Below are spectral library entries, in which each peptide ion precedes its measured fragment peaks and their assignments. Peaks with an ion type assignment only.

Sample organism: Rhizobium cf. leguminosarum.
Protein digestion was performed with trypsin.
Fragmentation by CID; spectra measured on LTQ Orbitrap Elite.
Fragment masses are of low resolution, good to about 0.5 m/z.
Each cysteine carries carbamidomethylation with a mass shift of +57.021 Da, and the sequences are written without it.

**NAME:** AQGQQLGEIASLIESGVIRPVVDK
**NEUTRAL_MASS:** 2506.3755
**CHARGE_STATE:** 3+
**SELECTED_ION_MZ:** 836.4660
# Mass	abundance	annotation
848.29	86	y16++
913.25	45	y17++
941.87	601	y18++
998.37	283	y19++
1053.47	93	y20-H2O++ or y20-NH3++
1062.38	271	y20++
1126.24	37	y21++
1154.90	999	y22++
//
Confidence: high

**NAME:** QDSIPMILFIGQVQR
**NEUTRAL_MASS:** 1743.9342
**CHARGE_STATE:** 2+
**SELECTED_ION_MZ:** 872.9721
# Mass	abundance	annotation
426.09	150	b4-H2O+
587.18	240	y5+
651.29	164	y11++
700.29	189	y6+
757.41	79	a7+
767.27	106	b7-H2O+
785.23	81	b7+
847.37	392	y7+
848.20	85	y7+ M+1
863.86	332	parent-H2O++
960.51	337	y8+
1027.37	78	b9-H2O+
1028.42	97	b9-NH3+
1045.49	112	b9+
1073.61	131	y9+
1301.72	999	y11+
1302.72	255	y11+ M+1
//
Confidence: high

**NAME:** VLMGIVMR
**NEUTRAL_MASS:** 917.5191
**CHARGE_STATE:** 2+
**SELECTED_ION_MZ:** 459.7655
# Mass	abundance	annotation
174.92	61	y1+
184.97	174	a2+
212.98	285	b2+
306.00	45	y2+
344.04	89	b3+
353.53	173	y6++
383.04	21	b4-H2O+
401.19	34	b4+
405.16	196	y3+
406.05	28	y3+ M+1
514.20	119	b5+
515.19	28	b5+ M+1
518.21	43	y4+
575.28	327	y5+
576.20	78	y5+ M+1
613.33	44	b6+
706.34	999	y6+
707.36	217	y6+ M+1
//
Confidence: high